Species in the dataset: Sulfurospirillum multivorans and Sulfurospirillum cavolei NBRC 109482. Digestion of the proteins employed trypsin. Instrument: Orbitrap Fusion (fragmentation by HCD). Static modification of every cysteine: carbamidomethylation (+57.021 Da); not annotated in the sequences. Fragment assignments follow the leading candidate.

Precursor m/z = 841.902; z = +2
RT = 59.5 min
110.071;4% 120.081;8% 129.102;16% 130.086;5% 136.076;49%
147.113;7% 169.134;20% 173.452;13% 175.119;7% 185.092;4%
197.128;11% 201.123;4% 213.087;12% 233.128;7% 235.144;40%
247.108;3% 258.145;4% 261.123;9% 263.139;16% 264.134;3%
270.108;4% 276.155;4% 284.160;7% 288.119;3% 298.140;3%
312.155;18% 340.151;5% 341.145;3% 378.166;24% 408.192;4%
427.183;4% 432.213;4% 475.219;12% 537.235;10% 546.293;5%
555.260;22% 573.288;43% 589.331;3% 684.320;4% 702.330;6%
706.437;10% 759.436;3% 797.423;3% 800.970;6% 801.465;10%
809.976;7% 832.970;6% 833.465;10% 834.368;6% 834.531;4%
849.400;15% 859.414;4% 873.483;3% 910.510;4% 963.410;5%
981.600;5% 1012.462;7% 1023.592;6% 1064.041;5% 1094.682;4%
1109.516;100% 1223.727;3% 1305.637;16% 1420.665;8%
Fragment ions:
imm F	120.081
y1-H2O+	129.102
y1-NH3+	130.086
imm Y	136.076
y1+	147.113
PV-CO internal	169.134
DP-CO internal	185.092
PV internal	197.128
DP internal	213.087
PY-CO internal	233.128
a2+	235.144
y2-H2O+	258.145
PY internal	261.123
b2+	263.139
y2+	276.155
EPA internal	298.140
VDP internal	312.155
b3+	378.166
PYF internal	408.192
EPAE internal	427.183
b4+	475.219
PYFE internal	537.235
y9++	555.260
y5+	573.288
y6-H2O+	684.320
y6+	702.330
y7+	849.400
y8+	1012.462
y9+	1109.516
y11+	1305.637
y12+	1420.665
Top candidate: YVDPVPYFEPAEEK, near certain, 99%
Mods: none
Chemical formula: C80H111N15O25
Calculated mass: 1681.7876 Da
Cleavages seen: 10 of 13
Specificity: one end was not made by the enzyme